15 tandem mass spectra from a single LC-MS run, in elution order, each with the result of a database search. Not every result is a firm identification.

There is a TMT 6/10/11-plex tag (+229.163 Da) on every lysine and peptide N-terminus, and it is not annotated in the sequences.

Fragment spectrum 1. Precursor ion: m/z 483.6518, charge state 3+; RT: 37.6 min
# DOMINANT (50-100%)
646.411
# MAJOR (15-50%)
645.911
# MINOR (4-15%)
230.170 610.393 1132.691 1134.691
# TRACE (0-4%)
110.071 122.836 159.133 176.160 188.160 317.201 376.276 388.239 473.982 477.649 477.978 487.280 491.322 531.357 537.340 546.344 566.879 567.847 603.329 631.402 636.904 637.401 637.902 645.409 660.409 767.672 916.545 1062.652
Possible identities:
  SASQLKK - 90%
Formula: C56[13C]12H120N13[15N]3O17
Monoisotopic mass: 1447.9331 Da
Error: +0.3 ppm
Explained intensity: 15%
Backbone bonds with an ion: 4 of 6
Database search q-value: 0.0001
Assignments: 230.170 -> whole tag, 317.201 -> b1, 376.276 -> y1, 388.239 -> b2, 477.649 -> prec-H2O^3+, 477.978 -> prec-NH3^3+, 531.357 -> y5^2+, 537.340 -> b6^2+, 566.879 -> y6^2+, 603.329 -> b4

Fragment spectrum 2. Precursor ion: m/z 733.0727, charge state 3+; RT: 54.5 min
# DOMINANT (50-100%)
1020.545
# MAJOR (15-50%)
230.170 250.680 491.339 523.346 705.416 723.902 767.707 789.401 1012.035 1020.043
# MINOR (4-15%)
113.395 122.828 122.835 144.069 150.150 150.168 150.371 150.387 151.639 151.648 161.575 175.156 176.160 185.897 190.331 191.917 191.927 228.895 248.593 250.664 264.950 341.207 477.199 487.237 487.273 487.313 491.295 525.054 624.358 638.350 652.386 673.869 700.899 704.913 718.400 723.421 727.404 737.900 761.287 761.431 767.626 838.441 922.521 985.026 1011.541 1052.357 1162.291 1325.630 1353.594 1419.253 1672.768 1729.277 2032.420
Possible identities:
  TQTNDKEAQAEFK - 99%
Formula: C87[13C]12H160N21[15N]3O31
Monoisotopic mass: 2196.1995 Da
Error: -1.5 ppm
Explained intensity: 21%
Backbone bonds with an ion: 6 of 12
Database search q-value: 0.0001
Assignments: 230.170 -> whole tag, 523.346 -> y2, 638.350 -> b7^2+, 652.386 -> y3, 673.869 -> b8^2+, 704.913 -> y8^2+, 705.416 -> y4-H2O, 723.421 -> y4, 727.404 -> prec-NH3^3+, 737.900 -> b9^2+, 789.401 -> b5, 922.521 -> y6

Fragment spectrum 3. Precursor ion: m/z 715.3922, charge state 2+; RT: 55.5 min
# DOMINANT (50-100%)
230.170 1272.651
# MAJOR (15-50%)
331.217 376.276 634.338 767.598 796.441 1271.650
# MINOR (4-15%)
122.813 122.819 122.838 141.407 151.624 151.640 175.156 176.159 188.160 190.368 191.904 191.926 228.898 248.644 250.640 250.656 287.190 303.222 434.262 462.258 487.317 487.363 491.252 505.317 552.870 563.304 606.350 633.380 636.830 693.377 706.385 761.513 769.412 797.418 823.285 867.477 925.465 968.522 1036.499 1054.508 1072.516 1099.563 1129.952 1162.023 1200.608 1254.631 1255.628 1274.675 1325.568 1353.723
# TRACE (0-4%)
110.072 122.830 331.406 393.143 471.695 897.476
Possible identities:
  TMTAYQEK - 99%
Formula: C57[13C]8H106N12[15N]2O19S
Monoisotopic mass: 1428.7688 Da
Error: +0.7 ppm
Explained intensity: 40%
Backbone bonds with an ion: 7 of 7
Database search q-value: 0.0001
Assignments: 230.170 -> whole tag, 303.222 -> a1, 331.217 -> b1, 376.276 -> y1, 434.262 -> a2, 462.258 -> b2, 505.317 -> y2, 563.304 -> b3, 606.350 -> a4, 633.380 -> y3, 634.338 -> b4, 706.385 -> prec-H2O^2+, 796.441 -> y4, 867.477 -> y5, 897.476 -> a6, 925.465 -> b6, 968.522 -> y6, 1036.499 -> b7-H2O, 1054.508 -> b7, 1099.563 -> y7

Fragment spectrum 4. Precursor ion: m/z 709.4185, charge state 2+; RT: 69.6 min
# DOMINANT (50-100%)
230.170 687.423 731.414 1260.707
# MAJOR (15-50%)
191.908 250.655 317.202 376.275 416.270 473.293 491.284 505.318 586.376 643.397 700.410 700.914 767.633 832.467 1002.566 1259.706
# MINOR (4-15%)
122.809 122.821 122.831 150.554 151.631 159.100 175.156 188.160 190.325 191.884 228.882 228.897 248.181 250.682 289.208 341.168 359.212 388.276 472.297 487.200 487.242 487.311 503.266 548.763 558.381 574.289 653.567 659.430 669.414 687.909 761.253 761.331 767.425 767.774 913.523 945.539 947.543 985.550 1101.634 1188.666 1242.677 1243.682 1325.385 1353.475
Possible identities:
  SVGLTPEEK - 99%
Formula: C57[13C]8H110N12[15N]2O20
Monoisotopic mass: 1416.8230 Da
Error: -0.4 ppm
Explained intensity: 53%
Backbone bonds with an ion: 7 of 8
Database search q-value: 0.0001
Assignments: 230.170 -> whole tag, 289.208 -> a1, 317.202 -> b1, 376.275 -> y1, 388.276 -> a2, 416.270 -> b2, 473.293 -> b3, 487.311 -> y2-H2O, 505.318 -> y2, 558.381 -> a4, 586.376 -> b4, 659.430 -> a5, 669.414 -> b5-H2O, 687.423 -> b5, 700.410 -> prec-H2O^2+, 700.914 -> prec-H2O^2+ 13C, 731.414 -> y4, 832.467 -> y5, 913.523 -> b7, 945.539 -> y6, 1002.566 -> y7, 1101.634 -> y8

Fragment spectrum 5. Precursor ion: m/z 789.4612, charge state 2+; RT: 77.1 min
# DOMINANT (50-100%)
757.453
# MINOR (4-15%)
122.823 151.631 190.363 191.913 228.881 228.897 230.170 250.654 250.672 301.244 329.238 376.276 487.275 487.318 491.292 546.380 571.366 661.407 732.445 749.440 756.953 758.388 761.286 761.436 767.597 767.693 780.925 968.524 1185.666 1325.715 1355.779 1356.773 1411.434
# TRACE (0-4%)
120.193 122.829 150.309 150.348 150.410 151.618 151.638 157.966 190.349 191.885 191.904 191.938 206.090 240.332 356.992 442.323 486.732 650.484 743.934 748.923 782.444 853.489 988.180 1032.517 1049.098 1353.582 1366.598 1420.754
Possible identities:
  VLEQM[+15.9949]ADAVK - 90%
Formula: C63[13C]8H122N14[15N]2O21S
Monoisotopic mass: 1576.8900 Da
Error: +11.3 ppm
Explained intensity: 44%
Backbone bonds with an ion: 7 of 9
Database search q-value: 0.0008
Assignments: 230.170 -> whole tag, 301.244 -> a1, 329.238 -> b1, 376.276 -> y1, 442.323 -> b2, 546.380 -> y3, 571.366 -> b3, 661.407 -> y4, 732.445 -> y5, 757.453 -> prec-CH4SO^2+, 968.524 -> b7-CH4SO, 1032.517 -> b7, 1185.666 -> y9-CH4SO

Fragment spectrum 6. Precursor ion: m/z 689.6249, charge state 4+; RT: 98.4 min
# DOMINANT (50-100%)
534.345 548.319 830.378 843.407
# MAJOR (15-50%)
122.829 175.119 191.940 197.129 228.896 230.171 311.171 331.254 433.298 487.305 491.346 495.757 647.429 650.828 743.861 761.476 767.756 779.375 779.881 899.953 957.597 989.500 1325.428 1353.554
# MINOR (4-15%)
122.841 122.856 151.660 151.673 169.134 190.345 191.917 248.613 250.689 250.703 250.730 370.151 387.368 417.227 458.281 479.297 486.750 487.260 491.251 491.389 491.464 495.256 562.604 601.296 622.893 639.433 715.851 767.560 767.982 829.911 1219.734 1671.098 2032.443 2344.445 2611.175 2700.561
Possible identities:
  IDHEHQPDVEGAQLPVNITGK - 99%
Formula: C115[13C]8H197N31[15N]2O38
Monoisotopic mass: 2754.4706 Da
Error: -0.1 ppm
Explained intensity: 41%
Backbone bonds with an ion: 12 of 20
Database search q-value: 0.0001
Assignments: 230.171 -> whole tag, 311.171 -> internal-PVN, 433.298 -> y2, 458.281 -> b2, 479.297 -> y7^2+, 495.256 -> b6^2+, 534.345 -> y3, 562.604 -> b13^3+, 601.296 -> b8^2+, 647.429 -> y4, 650.828 -> b9^2+, 743.861 -> b11^2+, 761.476 -> y5, 779.375 -> b12^2+, 779.881 -> b12^2+ 13C, 843.407 -> b13^2+, 899.953 -> b14^2+, 957.597 -> y7, 989.500 -> b6

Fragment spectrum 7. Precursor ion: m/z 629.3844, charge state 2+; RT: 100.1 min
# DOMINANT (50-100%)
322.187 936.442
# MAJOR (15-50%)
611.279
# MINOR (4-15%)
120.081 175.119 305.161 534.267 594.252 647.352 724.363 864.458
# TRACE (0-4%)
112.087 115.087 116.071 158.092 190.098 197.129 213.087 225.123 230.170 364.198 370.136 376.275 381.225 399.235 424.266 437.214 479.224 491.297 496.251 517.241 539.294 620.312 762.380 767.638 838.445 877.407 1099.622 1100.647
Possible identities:
  YTGFIAK - 60%
Assignments: 120.081 -> imm F, 230.170 -> whole tag, 376.275 -> y1, 424.266 -> y6-H2O^2+

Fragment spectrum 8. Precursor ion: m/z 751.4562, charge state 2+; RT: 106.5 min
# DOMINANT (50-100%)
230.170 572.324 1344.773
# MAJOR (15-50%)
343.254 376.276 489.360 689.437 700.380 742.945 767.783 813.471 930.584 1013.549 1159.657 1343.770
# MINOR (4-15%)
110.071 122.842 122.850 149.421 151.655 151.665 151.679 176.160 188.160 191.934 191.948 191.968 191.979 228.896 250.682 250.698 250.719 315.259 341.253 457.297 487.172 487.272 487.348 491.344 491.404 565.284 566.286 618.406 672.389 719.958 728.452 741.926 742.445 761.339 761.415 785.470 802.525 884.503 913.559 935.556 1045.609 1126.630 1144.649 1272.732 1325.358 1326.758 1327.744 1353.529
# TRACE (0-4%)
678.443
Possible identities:
  LNDQLAELK - 99%
Formula: C61[13C]8H118N14[15N]2O20
Monoisotopic mass: 1500.8917 Da
Error: +4.1 ppm
Explained intensity: 54%
Backbone bonds with an ion: 8 of 8
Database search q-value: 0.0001
Assignments: 230.170 -> whole tag, 315.259 -> a1, 343.254 -> b1, 376.276 -> y1, 457.297 -> b2, 489.360 -> y2, 572.324 -> b3, 618.406 -> y3, 672.389 -> a4, 689.437 -> y4, 700.380 -> b4, 742.445 -> prec-H2O^2+, 742.945 -> prec-NH3^2+, 785.470 -> a5, 802.525 -> y5, 813.471 -> b5, 884.503 -> b6, 913.559 -> y6-NH3, 930.584 -> y6, 1013.549 -> b7, 1045.609 -> y7, 1126.630 -> b8, 1159.657 -> y8

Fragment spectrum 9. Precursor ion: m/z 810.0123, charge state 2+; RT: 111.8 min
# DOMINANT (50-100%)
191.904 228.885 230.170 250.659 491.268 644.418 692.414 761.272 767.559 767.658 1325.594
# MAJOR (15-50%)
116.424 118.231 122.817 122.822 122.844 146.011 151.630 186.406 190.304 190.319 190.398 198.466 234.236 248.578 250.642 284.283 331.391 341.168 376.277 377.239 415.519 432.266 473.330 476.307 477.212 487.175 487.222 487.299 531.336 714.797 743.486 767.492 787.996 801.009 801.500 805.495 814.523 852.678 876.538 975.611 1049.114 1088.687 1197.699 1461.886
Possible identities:
  TTVIVAITNTK - 99%
Formula: C67[13C]8H133N15[15N]2O21
Monoisotopic mass: 1618.0071 Da
Error: +1.8 ppm
Explained intensity: 28%
Backbone bonds with an ion: 7 of 10
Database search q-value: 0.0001
Assignments: 230.170 -> whole tag, 376.277 -> y1, 432.266 -> b2, 531.336 -> b3, 644.418 -> b4, 692.414 -> y4, 743.486 -> b5, 801.009 -> prec-H2O^2+, 801.500 -> prec-NH3^2+, 805.495 -> y5, 814.523 -> b6, 876.538 -> y6, 975.611 -> y7, 1088.687 -> y8

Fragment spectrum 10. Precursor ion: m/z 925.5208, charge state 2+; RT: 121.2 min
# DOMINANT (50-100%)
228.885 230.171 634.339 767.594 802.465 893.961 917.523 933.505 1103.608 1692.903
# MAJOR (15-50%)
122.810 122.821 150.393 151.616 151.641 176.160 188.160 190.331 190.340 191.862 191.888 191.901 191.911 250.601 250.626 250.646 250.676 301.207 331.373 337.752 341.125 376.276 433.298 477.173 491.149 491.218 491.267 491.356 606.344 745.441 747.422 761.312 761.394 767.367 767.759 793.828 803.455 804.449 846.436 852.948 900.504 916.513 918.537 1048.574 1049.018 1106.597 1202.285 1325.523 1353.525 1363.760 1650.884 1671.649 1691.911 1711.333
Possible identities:
  AGEFIGIMGPSGAGK - 99%
Formula: C77[13C]8H138N18[15N]2O23S
Monoisotopic mass: 1849.0173 Da
Error: +5.2 ppm
Explained intensity: 35%
Backbone bonds with an ion: 10 of 14
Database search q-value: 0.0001
Assignments: 230.171 -> whole tag, 301.207 -> b1, 376.276 -> y1, 433.298 -> y2, 606.344 -> a4, 634.339 -> b4, 745.441 -> y6, 747.422 -> b5, 802.465 -> y7, 804.449 -> b6, 916.513 -> prec-H2O^2+, 917.523 -> b7, 933.505 -> y8, 1048.574 -> b8, 1103.608 -> y10, 1363.760 -> y12

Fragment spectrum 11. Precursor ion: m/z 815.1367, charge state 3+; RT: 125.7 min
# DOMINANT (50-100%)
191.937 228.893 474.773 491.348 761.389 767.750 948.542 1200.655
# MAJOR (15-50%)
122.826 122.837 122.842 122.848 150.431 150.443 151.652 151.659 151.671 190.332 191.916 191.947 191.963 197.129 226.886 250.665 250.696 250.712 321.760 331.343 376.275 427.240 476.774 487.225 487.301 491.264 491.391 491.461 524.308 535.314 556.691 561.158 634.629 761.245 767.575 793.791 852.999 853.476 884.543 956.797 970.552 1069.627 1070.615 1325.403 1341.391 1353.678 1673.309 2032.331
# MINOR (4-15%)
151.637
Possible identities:
  LQQNGTVVMPVVPSVAM[+15.9949]AK - 90%
Formula: C102[13C]8H189N25[15N]2O30S2
Monoisotopic mass: 2442.3744 Da
Error: +5.7 ppm
Explained intensity: 22%
Backbone bonds with an ion: 6 of 18
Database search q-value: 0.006
Assignments: 376.275 -> y1, 474.773 -> y7^2+, 524.308 -> y8^2+, 853.476 -> b6-H2O, 884.543 -> y7-CH4SO, 948.542 -> y7, 970.552 -> b7, 1069.627 -> b8, 1200.655 -> b9

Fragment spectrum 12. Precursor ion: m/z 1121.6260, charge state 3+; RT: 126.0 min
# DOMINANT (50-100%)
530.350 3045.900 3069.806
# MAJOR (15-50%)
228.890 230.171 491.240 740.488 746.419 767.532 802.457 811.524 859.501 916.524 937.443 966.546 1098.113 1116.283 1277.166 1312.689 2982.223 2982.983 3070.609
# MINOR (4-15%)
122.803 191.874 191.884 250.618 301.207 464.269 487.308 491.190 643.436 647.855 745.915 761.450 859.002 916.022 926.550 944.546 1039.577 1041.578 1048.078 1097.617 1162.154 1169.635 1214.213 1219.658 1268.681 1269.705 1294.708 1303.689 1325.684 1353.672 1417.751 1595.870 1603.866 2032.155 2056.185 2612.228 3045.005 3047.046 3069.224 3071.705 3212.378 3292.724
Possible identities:
  AYQETDKPVLINTYVQDDAPLPGK - 99%
Formula: C144[13C]12H247N32[15N]3O46
Monoisotopic mass: 3361.8378 Da
Error: +5.5 ppm
Explained intensity: 45%
Backbone bonds with an ion: 17 of 23
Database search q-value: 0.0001
Assignments: 230.171 -> whole tag, 301.207 -> b1, 464.269 -> b2, 530.350 -> y3, 643.436 -> y4, 647.855 -> b7^2+, 740.488 -> y5, 745.915 -> b9^2+, 746.419 -> b9^2+ 13C, 802.457 -> b10^2+, 811.524 -> y6, 859.002 -> b11^2+, 916.022 -> b12^2+, 916.524 -> b12^2+ 13C, 926.550 -> y7, 937.443 -> b6, 966.546 -> b13^2+, 1041.578 -> y8, 1048.078 -> b14^2+, 1097.617 -> b15^2+, 1098.113 -> b15^2+ 13C, 1169.635 -> y9, 1294.708 -> b7

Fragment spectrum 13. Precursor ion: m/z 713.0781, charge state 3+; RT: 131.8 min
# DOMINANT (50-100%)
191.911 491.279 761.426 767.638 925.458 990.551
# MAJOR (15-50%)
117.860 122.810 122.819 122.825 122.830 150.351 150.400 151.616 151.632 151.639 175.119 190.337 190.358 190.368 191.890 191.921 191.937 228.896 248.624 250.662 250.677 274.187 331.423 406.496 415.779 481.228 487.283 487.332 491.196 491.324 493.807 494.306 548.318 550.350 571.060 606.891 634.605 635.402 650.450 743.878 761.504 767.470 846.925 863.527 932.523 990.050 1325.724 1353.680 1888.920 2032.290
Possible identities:
  GDKVQLIGFGNFEVR - 90%
Formula: C92[13C]8H159N23[15N]2O26
Monoisotopic mass: 2136.2097 Da
Error: +1.3 ppm
Explained intensity: 18%
Backbone bonds with an ion: 6 of 14
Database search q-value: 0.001
Assignments: 175.119 -> y1, 274.187 -> y2, 493.807 -> b5^2+, 494.306 -> b5^2+ 13C, 550.350 -> b6^2+, 606.891 -> b7^2+, 635.402 -> b8^2+, 925.458 -> y8, 932.523 -> b13^2+

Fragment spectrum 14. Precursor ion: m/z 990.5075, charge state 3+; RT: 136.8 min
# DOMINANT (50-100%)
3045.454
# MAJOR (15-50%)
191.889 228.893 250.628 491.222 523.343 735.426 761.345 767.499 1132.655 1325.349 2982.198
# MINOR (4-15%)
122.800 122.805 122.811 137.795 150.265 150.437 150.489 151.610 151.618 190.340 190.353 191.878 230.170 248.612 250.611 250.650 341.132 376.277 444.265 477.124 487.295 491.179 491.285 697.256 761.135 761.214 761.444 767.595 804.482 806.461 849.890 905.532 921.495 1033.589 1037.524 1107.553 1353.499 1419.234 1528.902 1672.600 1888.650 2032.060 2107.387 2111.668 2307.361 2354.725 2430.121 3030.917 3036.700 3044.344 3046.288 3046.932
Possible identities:
  LYQGLTQVQVNEEMADDAPDFK - 90%
Formula: C125[13C]8H207N29[15N]2O43S
Monoisotopic mass: 2968.4894 Da
Error: +3.8 ppm
Explained intensity: 19%
Backbone bonds with an ion: 10 of 21
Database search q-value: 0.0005
Assignments: 230.170 -> whole tag, 376.277 -> y1, 523.343 -> y2, 735.426 -> y4, 804.482 -> b5, 806.461 -> y5, 905.532 -> b6, 921.495 -> y6, 1033.589 -> b7, 1107.553 -> y8, 1132.655 -> b8, 2430.121 -> b20-NH3

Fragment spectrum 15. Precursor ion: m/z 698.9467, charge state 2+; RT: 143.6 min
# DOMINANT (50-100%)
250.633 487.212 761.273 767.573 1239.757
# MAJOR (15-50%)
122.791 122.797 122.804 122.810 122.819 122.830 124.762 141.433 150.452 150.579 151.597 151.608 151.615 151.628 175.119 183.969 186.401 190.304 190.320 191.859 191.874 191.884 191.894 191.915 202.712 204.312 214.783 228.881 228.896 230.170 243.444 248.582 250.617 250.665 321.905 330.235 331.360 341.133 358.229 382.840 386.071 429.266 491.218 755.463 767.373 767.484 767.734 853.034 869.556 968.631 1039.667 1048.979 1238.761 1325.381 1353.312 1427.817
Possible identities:
  QAVLNLLGLAR - 90%
Formula: C60[13C]4H114N17[15N]O16
Monoisotopic mass: 1395.8765 Da
Error: +1.7 ppm
Explained intensity: 16%
Backbone bonds with an ion: 5 of 10
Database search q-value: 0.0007
Assignments: 175.119 -> y1, 230.170 -> whole tag, 330.235 -> a1, 358.229 -> b1, 429.266 -> b2, 755.463 -> b5, 869.556 -> y8, 968.631 -> y9, 1039.667 -> y10

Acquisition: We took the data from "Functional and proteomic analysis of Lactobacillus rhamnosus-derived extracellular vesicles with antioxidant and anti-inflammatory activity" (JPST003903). The material is from Lacticaseibacillus rhamnosus. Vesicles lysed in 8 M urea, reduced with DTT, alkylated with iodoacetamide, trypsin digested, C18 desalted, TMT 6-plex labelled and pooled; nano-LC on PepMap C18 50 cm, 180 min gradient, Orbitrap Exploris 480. Conditions of this sample: strain: BS-Pro-8 (KCTC 15876BP); material: bacterial vesicles (extracellular vesicles and cell-derived vesicles, pooled); method: TMT 6-plex, nano-LC C18, Orbitrap Exploris 480; tmt channels: extracellular vesicles and cell-derived vesicles. Cleavage enzyme: trypsin. Ions fragmented via HCD.